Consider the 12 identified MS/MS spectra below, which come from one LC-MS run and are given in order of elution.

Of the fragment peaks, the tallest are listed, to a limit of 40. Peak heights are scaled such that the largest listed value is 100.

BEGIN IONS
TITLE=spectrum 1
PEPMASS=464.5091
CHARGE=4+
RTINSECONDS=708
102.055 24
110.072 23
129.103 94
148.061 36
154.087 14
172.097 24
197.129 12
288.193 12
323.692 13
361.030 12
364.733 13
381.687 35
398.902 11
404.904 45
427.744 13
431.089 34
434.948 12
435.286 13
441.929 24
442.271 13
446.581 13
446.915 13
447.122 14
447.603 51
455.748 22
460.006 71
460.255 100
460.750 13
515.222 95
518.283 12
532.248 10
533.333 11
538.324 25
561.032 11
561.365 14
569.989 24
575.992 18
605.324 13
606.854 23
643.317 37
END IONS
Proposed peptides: {"GREGDKHTLSKKELKE": "fairly confident"}
Theoretical neutral mass: 1853.9959 Da
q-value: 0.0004
Peak annotations: {"Imm-E": 102.055, "Imm-H": 110.072, "y1": 148.061, "y5++": 323.692, "b7-H2O++": 381.687, "y10+++": 404.904, "b12+++": 446.581, "b12+++ M+1": 446.915, "y11+++": 447.603, "p-H2O++++": 460.006, "p-NH3++++": 460.255, "b5": 515.222, "y4": 518.283, "y9++": 538.324, "b15+++": 569.989, "b11++": 605.324, "y10++": 606.854, "b6": 643.317}

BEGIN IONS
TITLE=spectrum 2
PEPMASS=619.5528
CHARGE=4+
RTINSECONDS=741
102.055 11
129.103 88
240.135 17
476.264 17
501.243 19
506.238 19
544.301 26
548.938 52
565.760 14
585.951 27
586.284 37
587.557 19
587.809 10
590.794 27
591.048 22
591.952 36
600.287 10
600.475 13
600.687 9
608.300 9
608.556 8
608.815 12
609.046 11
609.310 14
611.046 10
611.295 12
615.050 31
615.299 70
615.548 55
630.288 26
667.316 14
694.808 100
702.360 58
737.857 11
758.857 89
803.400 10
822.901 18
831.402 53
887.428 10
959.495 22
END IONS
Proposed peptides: {"VRGYPEEKKEEEGSANRRPED": "fairly confident"}
Theoretical neutral mass: 2474.1786 Da
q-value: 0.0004
Peak annotations: {"Imm-E": 102.055, "b4": 476.264, "y9++": 501.243, "y13+++": 506.238, "b9++": 544.301, "y14+++": 548.938, "y10++": 565.760, "y15+++": 591.952, "b10++": 608.815, "p-H2O++++": 615.050, "p-NH3++++": 615.299, "p-NH3++++ M+1": 615.548, "y11++": 630.288, "y17+++": 667.316, "y12++": 694.808, "b6": 702.360, "b12++": 737.857, "y13++": 758.857, "y14++": 822.901, "b7": 831.402, "y15++": 887.428, "b8": 959.495}

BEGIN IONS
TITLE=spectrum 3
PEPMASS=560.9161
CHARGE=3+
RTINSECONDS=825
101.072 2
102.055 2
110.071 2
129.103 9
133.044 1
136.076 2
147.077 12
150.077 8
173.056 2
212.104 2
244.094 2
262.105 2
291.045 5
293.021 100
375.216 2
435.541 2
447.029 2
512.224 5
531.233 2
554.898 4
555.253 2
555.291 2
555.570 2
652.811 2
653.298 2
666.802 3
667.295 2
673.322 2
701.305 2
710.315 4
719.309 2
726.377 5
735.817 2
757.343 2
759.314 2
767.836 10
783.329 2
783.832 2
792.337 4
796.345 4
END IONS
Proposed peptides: {"PNMRVQKC(cam)SC(cam)ASDGA": "confident"}
Theoretical neutral mass: 1679.7178 Da
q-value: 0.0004
Peak annotations: {"Imm-Q": 101.072, "Imm-C(cam)": 133.044, "y2": 147.077, "b2": 212.104, "y3-H2O": 244.094, "y3": 262.105, "b11++": 666.802, "b12-H2O++": 701.305, "b12++": 710.315, "b6": 726.377, "b13-NH3++": 759.314, "b13++": 767.836, "y14-H2O++": 783.329, "y14-NH3++": 783.832, "y14++": 792.337, "b14++": 796.345}

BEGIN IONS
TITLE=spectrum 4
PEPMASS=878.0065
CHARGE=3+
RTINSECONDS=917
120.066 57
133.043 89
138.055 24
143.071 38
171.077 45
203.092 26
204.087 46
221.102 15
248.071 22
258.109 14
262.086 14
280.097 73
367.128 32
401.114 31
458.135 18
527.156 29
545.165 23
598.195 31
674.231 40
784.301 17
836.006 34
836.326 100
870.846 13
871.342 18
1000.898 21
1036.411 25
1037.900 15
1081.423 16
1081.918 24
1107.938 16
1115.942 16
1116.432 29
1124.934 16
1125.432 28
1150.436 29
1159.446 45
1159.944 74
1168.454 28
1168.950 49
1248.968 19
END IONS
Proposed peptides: {"QEC(cam)GSAC(cam)VKTC(cam)SNPQHSC(cam)SSSC(cam)T": "fairly confident"}
Theoretical neutral mass: 2630.9876 Da
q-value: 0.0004
Peak annotations: {"y1": 120.066, "Imm-C(cam)": 133.043, "b2": 258.109, "y2-H2O": 262.086, "y2": 280.097, "y3": 367.128, "b3-NH3": 401.114, "b4-NH3": 458.135, "b5-NH3": 545.165, "y15++": 870.846, "y15++ M+1": 871.342, "b18-NH3++": 1037.900, "b19-NH3++": 1081.423, "b19-NH3++ M+1": 1081.918, "y20++": 1107.938, "b20-NH3++": 1124.934, "b20-NH3++ M+1": 1125.432, "y10": 1150.436, "b21-NH3++": 1168.454, "b21-NH3++ M+1": 1168.950}

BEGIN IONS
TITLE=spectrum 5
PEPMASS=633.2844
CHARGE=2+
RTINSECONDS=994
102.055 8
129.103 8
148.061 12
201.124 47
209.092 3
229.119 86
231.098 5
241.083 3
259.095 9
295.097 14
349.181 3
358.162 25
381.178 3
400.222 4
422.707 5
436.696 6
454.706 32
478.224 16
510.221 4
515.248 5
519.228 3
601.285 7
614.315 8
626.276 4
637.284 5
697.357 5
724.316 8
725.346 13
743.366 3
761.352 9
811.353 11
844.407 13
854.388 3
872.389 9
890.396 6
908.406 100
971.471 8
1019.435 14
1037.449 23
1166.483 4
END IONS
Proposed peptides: {"VEEPSSKDVM(ox)E": "confident"}
Theoretical neutral mass: 1264.5493 Da
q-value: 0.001
Peak annotations: {"Imm-E": 102.055, "y1": 148.061, "a2": 201.124, "b2": 229.119, "y2-CH4SO": 231.098, "EE-H2O internal": 241.083, "EE internal": 259.095, "y2": 295.097, "b3": 358.162, "PSSK internal": 400.222, "y8-CH4SO++": 422.707, "y8++": 454.706, "y9-H2O++": 510.221, "PSSKD internal": 515.248, "y9++": 519.228, "p-CH4SO++": 601.285, "PSSKDV internal": 614.315, "y5": 637.284, "y6": 724.316, "y7": 811.353, "y8-CH4SO": 844.407, "b8-H2O": 854.388, "y8-H2O": 890.396, "y8": 908.406, "b9": 971.471, "y9-H2O": 1019.435, "y9": 1037.449, "y10": 1166.483}

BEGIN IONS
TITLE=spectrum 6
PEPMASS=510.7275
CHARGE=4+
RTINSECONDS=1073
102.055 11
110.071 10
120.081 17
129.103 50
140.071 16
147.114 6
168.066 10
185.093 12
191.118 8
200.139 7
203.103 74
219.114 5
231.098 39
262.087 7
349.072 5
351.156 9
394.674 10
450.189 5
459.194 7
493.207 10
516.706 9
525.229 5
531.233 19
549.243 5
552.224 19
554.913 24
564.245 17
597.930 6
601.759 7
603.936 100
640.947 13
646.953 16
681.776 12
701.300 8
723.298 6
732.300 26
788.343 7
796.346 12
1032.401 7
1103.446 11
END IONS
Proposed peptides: {"TEFAKTC(cam)VADESHAGC(cam)EK": "confident"}
Theoretical neutral mass: 2038.8724 Da
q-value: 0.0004
Peak annotations: {"Imm-E": 102.055, "Imm-H": 110.071, "Imm-F": 120.081, "y1-H2O": 129.103, "y1": 147.114, "FA-CO internal": 191.118, "AK internal": 200.139, "a2": 203.103, "FA internal": 219.114, "b2": 231.098, "TC(cam) internal": 262.087, "y6++": 351.156, "y7++": 394.674, "y8-H2O++": 450.189, "y8++": 459.194, "y4": 493.207, "y9++": 516.706, "y14+++": 531.233, "y10++": 552.224, "y15+++": 554.913, "y5": 564.245, "y11++": 601.759, "y16+++": 603.936, "y17+++": 646.953, "y12++": 681.776, "y6": 701.300, "y13-H2O++": 723.298, "y13++": 732.300, "y7": 788.343, "y14++": 796.346, "y9": 1032.401, "y10": 1103.446}

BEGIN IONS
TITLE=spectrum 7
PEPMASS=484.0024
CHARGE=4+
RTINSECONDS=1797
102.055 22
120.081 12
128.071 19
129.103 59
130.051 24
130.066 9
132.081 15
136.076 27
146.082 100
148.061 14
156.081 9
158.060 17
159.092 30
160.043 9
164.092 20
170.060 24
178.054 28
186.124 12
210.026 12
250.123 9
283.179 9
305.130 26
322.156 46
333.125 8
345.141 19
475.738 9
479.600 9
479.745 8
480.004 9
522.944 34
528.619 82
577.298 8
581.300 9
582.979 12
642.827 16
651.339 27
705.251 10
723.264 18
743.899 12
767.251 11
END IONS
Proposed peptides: {"WYPGKPLKVKYHC(cam)QE": "fairly confident"}
Theoretical neutral mass: 1931.9716 Da
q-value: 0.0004
Peak annotations: {"Imm-E": 102.055, "y1-H2O": 130.051, "Imm-Y": 136.076, "y1": 148.061, "Imm-W": 159.092, "PGK internal": 283.179, "a2": 322.156, "p-NH3++++": 479.745, "y13+++": 528.619, "y14+++": 582.979, "y10-NH3++": 642.827, "y10++": 651.339, "y12++": 743.899}

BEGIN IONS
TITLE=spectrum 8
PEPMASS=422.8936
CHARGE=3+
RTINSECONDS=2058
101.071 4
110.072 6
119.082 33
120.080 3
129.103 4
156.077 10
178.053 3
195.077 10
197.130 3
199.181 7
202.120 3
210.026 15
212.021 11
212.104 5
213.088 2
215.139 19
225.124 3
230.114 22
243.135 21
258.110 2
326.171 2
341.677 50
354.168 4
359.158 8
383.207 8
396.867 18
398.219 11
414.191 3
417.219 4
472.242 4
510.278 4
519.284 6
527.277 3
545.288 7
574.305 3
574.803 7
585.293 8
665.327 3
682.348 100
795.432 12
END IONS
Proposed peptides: {"TQEIIPC(cam)RIH": "confident"}
Theoretical neutral mass: 1265.6550 Da
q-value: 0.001
Peak annotations: {"Imm-Q": 101.071, "Imm-H": 110.072, "y1": 156.077, "a2": 202.120, "b2-H2O": 212.104, "b2-NH3": 213.088, "EI-CO internal": 215.139, "EI-H2O internal": 225.124, "b2": 230.114, "EI internal": 243.135, "QE internal": 258.110, "y5++": 341.677, "b3": 359.158, "y6++": 398.219, "PC(cam)R internal": 414.191, "p-NH3+++": 417.219, "b4": 472.242, "y8-H2O++": 510.278, "y8++": 519.284, "IPC(cam)R internal": 527.277, "y9-H2O++": 574.305, "y9-NH3++": 574.803, "y4": 585.293, "y5-NH3": 665.327, "y5": 682.348, "y6": 795.432}

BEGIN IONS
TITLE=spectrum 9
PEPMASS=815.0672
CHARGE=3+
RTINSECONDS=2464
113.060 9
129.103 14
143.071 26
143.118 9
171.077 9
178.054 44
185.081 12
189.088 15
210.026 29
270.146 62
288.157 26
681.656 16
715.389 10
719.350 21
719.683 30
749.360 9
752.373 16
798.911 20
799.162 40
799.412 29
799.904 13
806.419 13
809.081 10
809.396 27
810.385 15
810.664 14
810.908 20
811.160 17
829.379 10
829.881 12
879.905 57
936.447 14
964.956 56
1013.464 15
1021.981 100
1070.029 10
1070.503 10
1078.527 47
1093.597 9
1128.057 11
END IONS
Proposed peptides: {"STVINGITC(cam)HC(cam)INGRLSC(cam)PQR": "fairly confident"}
Theoretical neutral mass: 2442.1679 Da
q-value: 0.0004
Peak annotations: {"b2-H2O": 171.077, "b2": 189.088, "b3-H2O": 270.146, "b3": 288.157, "y18+++": 719.350, "y18+++ M+1": 719.683, "y12++": 749.360, "y19+++": 752.373, "p-NH3+++": 809.396, "y13++": 829.379, "y13++ M+1": 829.881, "y14++": 879.905, "y15++": 936.447, "y16++": 964.956, "y17++": 1021.981, "y18++": 1078.527, "y19++": 1128.057}

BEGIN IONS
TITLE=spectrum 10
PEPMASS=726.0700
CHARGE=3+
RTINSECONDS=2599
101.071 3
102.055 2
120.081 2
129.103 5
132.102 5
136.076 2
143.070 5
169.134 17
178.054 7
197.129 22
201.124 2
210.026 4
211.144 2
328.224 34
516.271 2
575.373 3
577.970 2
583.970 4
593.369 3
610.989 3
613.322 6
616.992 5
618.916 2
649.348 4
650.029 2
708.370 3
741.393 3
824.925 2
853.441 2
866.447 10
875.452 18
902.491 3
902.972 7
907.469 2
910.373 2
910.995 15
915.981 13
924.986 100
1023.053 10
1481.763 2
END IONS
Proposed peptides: {"(pyro)-QKQPEKNAGPTARTSATVPVL": "fairly confident"}
Theoretical neutral mass: 2175.1648 Da
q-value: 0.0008
Peak annotations: {"Imm-Q": 101.071, "Imm-E": 102.055, "y1": 132.102, "VP-CO internal": 169.134, "VP internal": 197.129, "TV internal": 201.124, "y3": 328.224, "b16++": 824.925, "b17-H2O++": 866.447, "b17++": 875.452, "b8": 907.469, "b18-H2O++": 915.981, "b18++": 924.986, "b20++": 1023.053}

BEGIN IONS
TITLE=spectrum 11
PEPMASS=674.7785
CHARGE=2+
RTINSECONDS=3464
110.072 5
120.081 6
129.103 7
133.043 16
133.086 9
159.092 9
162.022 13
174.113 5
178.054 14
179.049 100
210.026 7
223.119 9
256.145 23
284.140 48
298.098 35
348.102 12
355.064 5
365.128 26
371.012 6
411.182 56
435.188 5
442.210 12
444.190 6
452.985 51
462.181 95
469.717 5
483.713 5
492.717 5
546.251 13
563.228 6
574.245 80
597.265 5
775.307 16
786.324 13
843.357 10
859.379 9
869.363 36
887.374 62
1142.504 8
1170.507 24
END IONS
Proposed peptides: {"C(cam)HLYPDTPWC(cam)": "confident"}
Theoretical neutral mass: 1347.5376 Da
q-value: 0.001
Peak annotations: {"Imm-H": 110.072, "a1": 133.043, "Imm-W": 159.092, "y1": 179.049, "PW-CO internal": 256.145, "PW internal": 284.140, "b2": 298.098, "y2": 365.128, "b3": 411.182, "b7-H2O++": 435.188, "b7++": 444.190, "y3": 462.181, "b8-H2O++": 483.713, "b8++": 492.717, "a4": 546.251, "y4": 563.228, "b4": 574.245, "PDTPW internal": 597.265, "y6": 775.307, "b6": 786.324, "a7": 859.379, "b7-H2O": 869.363, "b7": 887.374, "a9": 1142.504, "b9": 1170.507}

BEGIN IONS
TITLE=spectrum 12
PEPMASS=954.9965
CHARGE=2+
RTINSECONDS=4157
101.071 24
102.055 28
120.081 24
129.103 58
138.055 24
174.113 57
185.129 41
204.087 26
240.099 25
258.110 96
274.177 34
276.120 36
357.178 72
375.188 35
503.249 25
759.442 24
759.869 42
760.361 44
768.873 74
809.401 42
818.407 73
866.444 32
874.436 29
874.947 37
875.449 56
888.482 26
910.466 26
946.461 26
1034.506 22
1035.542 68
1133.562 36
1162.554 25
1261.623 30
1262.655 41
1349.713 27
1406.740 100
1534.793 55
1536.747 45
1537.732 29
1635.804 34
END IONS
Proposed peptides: {"SSTVQGSNIFERTEVLAA": "fairly confident"}
Theoretical neutral mass: 1907.9589 Da
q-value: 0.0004
Peak annotations: {"Imm-Q": 101.071, "Imm-E": 102.055, "Imm-F": 120.081, "LA internal": 185.129, "b3-H2O": 258.110, "y3": 274.177, "b3": 276.120, "b4-H2O": 357.178, "b4": 375.188, "b5": 503.249, "y7": 759.442, "b14-H2O++": 759.869, "b14-NH3++": 760.361, "b14++": 768.873, "b15-H2O++": 809.401, "b15++": 818.407, "b9": 874.436, "b16++": 874.947, "b16++ M+1": 875.449, "y8": 888.482, "b17++": 910.466, "y9": 1035.542, "y12": 1349.713, "y13": 1406.740, "y14": 1534.793, "b14": 1536.747, "b15": 1635.804}

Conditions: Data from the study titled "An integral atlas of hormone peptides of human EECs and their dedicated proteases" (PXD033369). Organism(s): Homo sapiens. Which protease was used? None; the peptides were measured undigested. Which instrument? Orbitrap Exploris 480.